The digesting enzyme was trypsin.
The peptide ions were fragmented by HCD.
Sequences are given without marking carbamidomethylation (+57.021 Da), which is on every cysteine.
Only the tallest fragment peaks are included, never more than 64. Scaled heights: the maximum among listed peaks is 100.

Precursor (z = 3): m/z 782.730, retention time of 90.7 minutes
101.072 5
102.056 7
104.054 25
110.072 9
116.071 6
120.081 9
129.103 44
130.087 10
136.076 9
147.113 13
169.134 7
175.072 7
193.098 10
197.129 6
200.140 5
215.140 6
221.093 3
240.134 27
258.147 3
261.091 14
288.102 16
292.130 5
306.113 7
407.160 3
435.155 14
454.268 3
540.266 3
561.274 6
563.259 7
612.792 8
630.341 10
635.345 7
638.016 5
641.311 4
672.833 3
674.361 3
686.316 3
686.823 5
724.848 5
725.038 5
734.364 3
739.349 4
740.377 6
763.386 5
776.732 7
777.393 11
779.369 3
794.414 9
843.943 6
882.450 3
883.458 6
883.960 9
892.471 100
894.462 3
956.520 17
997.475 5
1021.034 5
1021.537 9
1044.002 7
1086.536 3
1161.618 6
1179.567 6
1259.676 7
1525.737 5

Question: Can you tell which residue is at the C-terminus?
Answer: K (lysine).

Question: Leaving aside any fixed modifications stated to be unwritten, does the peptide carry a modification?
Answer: Nope.

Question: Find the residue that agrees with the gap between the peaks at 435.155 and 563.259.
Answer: Gap 128.104: lysine (K), residue mass 128.095.

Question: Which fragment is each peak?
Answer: y1 (147.113); y6 (635.345); y11 (1259.676); y11(2+) (630.341); y14(2+) (794.414); y15(2+) (843.943); y16(2+) (892.471); y17(2+) (956.520); y18(2+) (1021.034); b2 (175.072); b3 (306.113); b4 (435.155); b5 (563.259); b19(2+) (1044.002); y1-H2O (129.103); y1-NH3 (130.087); y16-H2O(2+) (883.458); y16-NH3(2+) (883.960); b3-H2O (288.102); a4 (407.160); p-H2O(3+) (776.732); int(PV-CO) (169.134); int(PV) (197.129); int(EK-H2O) (240.134); int(EK) (258.147); int(ME) (261.091); int(EKPV) (454.268); imm Q (101.072); imm E (102.056); imm M (104.054); imm F (120.081); y18(2+) 13C (1021.537)

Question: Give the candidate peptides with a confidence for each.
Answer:
* SSMEKPVAQEPERIEFGGNIK (99%)

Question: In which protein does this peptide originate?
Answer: Remodeling and spacing factor 1 (RSF1, Q96T23), residues 338 to 358.

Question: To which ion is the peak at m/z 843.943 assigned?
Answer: The peak at m/z 843.943 comes from y15(2+), that is, the last 15 residues (VAQEPERIEFGGNIK), charge 2+.

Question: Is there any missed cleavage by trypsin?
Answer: 1 (after R13).

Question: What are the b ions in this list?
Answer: b2, b3, b4, b5 and b19.